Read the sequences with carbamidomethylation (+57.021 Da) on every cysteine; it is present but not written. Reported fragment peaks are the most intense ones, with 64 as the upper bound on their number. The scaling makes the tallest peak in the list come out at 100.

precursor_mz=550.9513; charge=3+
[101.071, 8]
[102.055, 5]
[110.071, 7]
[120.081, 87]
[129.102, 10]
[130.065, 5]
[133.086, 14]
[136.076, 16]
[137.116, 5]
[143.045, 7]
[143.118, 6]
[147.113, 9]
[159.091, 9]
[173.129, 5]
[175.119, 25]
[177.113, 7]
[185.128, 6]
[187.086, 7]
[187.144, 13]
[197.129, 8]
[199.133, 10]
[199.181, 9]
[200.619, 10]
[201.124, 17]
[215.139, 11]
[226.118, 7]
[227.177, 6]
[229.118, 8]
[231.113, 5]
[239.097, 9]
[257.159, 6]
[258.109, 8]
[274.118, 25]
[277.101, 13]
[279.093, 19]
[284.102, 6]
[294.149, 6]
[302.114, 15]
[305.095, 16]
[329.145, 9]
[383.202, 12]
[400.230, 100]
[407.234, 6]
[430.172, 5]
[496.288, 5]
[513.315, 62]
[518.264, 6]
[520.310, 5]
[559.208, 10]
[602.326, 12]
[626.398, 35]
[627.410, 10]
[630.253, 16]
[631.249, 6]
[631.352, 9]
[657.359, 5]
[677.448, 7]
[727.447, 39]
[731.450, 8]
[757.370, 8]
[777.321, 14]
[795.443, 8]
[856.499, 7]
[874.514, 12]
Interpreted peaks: 175.119 (y1), 400.230 (y3), 200.619 (y3^2), 513.315 (y4), 257.159 (y4^2), 626.398 (y5), 727.447 (y6), 874.514 (y7), 302.114 (b2), 430.172 (b3), 630.253 (b5), 777.321 (b6), 383.202 (y3-NH3), 496.288 (y4-NH3), 856.499 (y7-H2O), 602.326 (y10-H2O^2), 284.102 (b2-H2O), 274.118 (a2), 187.144 (int(TI-CO)), 197.129 (int(TI-H2O)), 199.181 (int(IL-CO)), 215.139 (int(TI)), 226.118 (int(PQ)), 227.177 (int(IL)), 258.109 (int(QE)), 329.145 (int(QEA)), 101.071 (imm Q), 102.055 (imm E), 120.081 (imm F), 159.091 (imm W)
Candidate sequences:
1. DWQEAFFTILPQR (very high, 99%)
Modifications: none
Molecular formula: C78H111N19O21
Mass error: +7.2 ppm
Intensity explained: 66%
Cleavages seen: 9 of 12
Source protein: tRNA methyltransferase 10 homolog A (TRMT10A, Q8TBZ6)
Residues: 263-275
Organism: Homo sapiens
Observed mass: 1649.832 Da
Order not fixed by the main ion series: D1-W2, E4-A5, P11-Q12

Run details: Origin (species): Homo sapiens. The sample: material: prostate tissue, FFPE radical prostatectomy; extract: whole cell protein extract, FASP digest; method: super-SILAC spike-in, SAX fractionation, Q Exactive. The proteins had been digested by trypsin. Fragmentation method: HCD.